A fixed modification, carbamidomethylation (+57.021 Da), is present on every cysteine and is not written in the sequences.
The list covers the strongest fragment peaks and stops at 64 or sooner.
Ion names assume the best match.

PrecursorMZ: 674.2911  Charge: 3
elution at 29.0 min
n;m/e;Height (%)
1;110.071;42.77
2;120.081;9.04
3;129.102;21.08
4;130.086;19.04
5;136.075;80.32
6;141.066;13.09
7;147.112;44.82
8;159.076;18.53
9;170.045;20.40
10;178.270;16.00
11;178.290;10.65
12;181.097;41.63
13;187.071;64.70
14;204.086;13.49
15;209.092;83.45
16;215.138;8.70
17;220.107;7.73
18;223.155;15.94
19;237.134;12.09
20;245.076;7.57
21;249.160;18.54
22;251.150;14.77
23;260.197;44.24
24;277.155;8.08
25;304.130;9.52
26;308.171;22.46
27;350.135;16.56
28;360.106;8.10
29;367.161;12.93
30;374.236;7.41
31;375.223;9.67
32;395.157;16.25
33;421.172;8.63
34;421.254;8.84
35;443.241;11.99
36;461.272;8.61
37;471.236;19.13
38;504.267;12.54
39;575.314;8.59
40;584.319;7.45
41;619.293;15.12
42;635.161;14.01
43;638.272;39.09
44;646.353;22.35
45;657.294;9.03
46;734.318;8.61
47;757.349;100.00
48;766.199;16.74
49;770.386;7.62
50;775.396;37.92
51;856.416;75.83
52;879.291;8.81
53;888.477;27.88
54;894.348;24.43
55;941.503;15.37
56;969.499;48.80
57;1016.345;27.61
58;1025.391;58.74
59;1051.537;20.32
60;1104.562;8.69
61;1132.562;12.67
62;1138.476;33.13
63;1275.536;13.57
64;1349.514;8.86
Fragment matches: {"y1 +K": 147.112, "y2 +I": 260.197, "y3 +D": 375.223, "y4 +E": 504.267, "y5 +D": 619.293, "y6 +D": 734.318, "y7 +C": 894.348, "y8 +M": 1025.391, "y9 +I": 1138.476, "y10 +H": 1275.536, "y10^2+": 638.272, "y1-18": 129.102, "y1-17": 130.086, "b2-18": 209.092, "b4-18": 395.157, "int(AVH)": 308.171, "int(GEY)": 350.135, "int(DDE)": 360.106, "int(GEYA)": 421.172, "int(AVHI)": 421.254, "int(YAVH)": 471.236, "H immonium": 110.071, "Y immonium": 136.075}
Hits:
#1 EPGEYAVHIMCDDEDIK (secure)
PTMs: only the fixed ones | Formula: C85H129N21O32S2 | Monoisotopic mass: 2019.8554 Da | Explained intensity: 44% | Cleavages seen: 10 of 16 | Protein match: Filamin-B (FLNB, O75369) | Species: Homo sapiens | Neutral mass: 2019.851 Da | Residues whose order the peaks leave open: E1-V7

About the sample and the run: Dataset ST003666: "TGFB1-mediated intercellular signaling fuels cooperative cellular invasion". The sample derives from Homo sapiens. Conditioned media from leader and follower cultures; label-free LC-MS/MS proteomics on Orbitrap Fusion Lumos, searched against human UniProtKB/Swiss-Prot. Experimental condition: material: conditioned medium; strain: leader subpopulation. The digesting enzyme was trypsin. Acquisition details: instrument Thermo Orbitrap Fusion Lumos Tribrid, fragmentation HCD.